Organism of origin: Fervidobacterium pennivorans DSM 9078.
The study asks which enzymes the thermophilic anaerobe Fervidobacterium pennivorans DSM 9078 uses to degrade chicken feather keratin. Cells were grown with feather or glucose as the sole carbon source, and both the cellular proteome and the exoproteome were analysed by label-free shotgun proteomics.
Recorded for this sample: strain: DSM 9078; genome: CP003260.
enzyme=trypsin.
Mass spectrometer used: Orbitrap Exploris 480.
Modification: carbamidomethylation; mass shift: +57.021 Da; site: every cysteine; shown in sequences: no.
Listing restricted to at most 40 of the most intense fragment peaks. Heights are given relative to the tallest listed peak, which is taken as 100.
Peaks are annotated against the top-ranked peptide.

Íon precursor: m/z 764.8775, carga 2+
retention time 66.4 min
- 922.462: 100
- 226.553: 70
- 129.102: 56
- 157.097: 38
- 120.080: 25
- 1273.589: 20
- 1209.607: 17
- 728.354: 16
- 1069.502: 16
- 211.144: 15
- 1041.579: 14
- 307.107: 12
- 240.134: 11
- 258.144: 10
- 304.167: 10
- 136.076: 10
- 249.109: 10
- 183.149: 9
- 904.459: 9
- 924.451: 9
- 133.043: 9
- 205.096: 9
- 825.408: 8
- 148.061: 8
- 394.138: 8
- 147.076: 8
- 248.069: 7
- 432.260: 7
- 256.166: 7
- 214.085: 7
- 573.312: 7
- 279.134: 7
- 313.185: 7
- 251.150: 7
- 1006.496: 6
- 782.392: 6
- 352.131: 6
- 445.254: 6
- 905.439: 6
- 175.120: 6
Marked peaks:
- y1 +E, 148.06
- y2 +T, 249.11
- y6, 728.35
- y7 +P, 825.41
- y8 +P, 922.46
- y9 +M(+15.99), 1069.50
- y11 +GF, 1273.59
- b2 +GV, 157.10
- b3 +V, 256.17
- b4 +G, 313.19
- y8-H2O, 904.46
- y8-NH3, 905.44
- a2, 129.10
- internal-GF, 205.10
- internal-HL, 251.15
- internal-VGF, 304.17
- internal-GFM(+15.99), 352.13
- internal-PPHL, 445.25
- internal-PPHLQ, 573.31
- Imm-F, 120.08
Likeliest peptide: GVVGFM(+15.99)PPHLQTTE [99%]
Modifications: oxidation on M6 | Molecular formula: C68H105N17O21S | Calculated monoisotopic mass: 1527.7392 Da | Error: +0.8 ppm | Explained intensity: 60% | Bond coverage: 9 of 13 | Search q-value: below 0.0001 | Specificity: one end was not made by the enzyme | Order taken from the database: G1-V2, H9-T12